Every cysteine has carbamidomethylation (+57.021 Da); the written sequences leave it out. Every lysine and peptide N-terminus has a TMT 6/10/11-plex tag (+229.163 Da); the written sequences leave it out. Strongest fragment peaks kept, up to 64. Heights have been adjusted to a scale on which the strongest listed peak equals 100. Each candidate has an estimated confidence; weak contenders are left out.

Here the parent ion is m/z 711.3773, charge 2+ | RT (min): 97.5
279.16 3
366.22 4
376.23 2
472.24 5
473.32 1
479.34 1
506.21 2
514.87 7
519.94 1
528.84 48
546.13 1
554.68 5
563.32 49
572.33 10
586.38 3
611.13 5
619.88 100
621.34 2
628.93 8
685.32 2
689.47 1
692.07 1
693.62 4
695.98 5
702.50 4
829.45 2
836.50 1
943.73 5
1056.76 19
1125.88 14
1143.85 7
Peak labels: b7 = 1056.76; y3 = 366.22; p-H2O²⁺ = 702.50; b3 = 586.38; y2 = 279.16; b5 = 829.45; y4 = 479.34
Call: ENIQDNISLF [confident, 99%]
Mods: only the fixed ones
Molecular formula: C60[13C]4H101N14[15N]O21
Monoisotopic mass: 1420.7401 Da
Backbone bonds with an ion: 5 of 9
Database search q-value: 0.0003
Protein: Inter-alpha-trypsin inhibitor heavy chain H2 (ITIH2, P19823)
Protein's organism: Homo sapiens
Observed mass: 1420.740 Da
Order not fixed by the main ion series: E1-I3, Q4-D5, L9-F10

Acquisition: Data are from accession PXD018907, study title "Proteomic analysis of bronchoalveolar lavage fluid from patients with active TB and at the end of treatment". Species sampled: Homo sapiens. Protease used: trypsin. Instrument = Orbitrap Fusion Lumos; fragmentation = CID. The fragment scans are low resolution (about ±0.5 m/z).